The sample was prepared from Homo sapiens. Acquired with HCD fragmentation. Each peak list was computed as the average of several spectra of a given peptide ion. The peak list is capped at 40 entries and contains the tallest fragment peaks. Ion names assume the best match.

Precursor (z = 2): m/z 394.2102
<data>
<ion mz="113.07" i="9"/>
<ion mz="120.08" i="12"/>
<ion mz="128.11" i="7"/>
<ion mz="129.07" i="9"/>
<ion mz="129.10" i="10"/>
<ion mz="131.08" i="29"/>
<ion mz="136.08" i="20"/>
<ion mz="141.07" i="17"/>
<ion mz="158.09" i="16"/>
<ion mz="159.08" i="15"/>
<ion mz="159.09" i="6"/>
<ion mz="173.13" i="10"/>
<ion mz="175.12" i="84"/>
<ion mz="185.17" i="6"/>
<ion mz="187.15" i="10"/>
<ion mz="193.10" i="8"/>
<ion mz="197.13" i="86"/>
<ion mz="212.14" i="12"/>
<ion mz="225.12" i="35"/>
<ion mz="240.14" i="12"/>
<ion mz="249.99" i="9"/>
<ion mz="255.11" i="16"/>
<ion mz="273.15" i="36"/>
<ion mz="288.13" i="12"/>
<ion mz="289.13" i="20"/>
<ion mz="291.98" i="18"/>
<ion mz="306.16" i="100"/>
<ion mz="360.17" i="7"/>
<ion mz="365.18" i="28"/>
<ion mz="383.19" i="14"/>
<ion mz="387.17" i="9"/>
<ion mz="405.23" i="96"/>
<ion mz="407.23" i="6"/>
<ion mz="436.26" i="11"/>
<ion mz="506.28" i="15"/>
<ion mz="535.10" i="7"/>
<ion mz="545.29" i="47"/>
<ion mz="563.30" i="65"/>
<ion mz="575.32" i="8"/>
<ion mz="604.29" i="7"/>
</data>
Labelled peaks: 175.12 y(1) | 306.16 y(2) | 405.23 y(3) | 506.28 y(4) | 563.30 y(5) | 225.12 b(2) | 383.19 b(4) | 158.09 y(1)-NH3 | 289.13 y(2)-NH3 | 545.29 y(5)-H2O | 273.15 y(5)-H2O++ | 365.18 b(4)-H2O | 197.13 a(2) | 131.08 internal-GT-CO | 141.07 internal-GT-H2O | 159.08 internal-GT
Proposed sequence: E[-18.0106]LGTVMR
Probability: 0.99
PTMs: cyclisation to pyroglutamate on E1; Molecular formula: C33H58N10O10S; Monoisotopic mass: 786.4058 Da